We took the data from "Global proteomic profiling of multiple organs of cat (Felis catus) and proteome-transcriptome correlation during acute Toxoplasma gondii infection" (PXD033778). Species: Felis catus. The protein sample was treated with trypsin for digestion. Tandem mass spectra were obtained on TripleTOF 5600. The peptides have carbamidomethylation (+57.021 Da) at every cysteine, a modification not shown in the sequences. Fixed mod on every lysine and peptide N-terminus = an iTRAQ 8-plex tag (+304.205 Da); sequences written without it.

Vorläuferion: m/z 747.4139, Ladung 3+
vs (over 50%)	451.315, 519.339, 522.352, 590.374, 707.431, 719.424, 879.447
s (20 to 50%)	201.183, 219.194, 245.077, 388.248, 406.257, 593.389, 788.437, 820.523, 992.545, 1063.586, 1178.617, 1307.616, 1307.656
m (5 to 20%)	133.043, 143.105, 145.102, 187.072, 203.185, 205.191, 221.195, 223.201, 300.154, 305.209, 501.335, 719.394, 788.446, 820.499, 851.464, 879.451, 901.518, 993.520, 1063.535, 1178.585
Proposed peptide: TIAECLADELINAAK (0.99)
Mods: only the fixed ones | Molecular formula: C83[13C]14H166N24[15N]2O31S | Calculated mass: 2239.2343 Da | Error: -6.5 ppm | Cleavages seen: 14 of 14 | Organism: Felis catus | Measured neutral mass: 2239.220 Da | Stretches of unproven order: none
Ions assigned:
133.043,immonium C(cam)
187.072,AD internal
245.077,DE internal
300.154,LAD internal
305.209,cleaved tag
406.257,b1
451.315,y1
501.335,b2-H2O
519.339,b2
522.352,y2
590.374,b3
593.389,y3
707.431,y4
719.424,b4
820.523,y5
879.451,b5
992.545,b6
1063.586,b7
1178.617,b8
1307.656,b9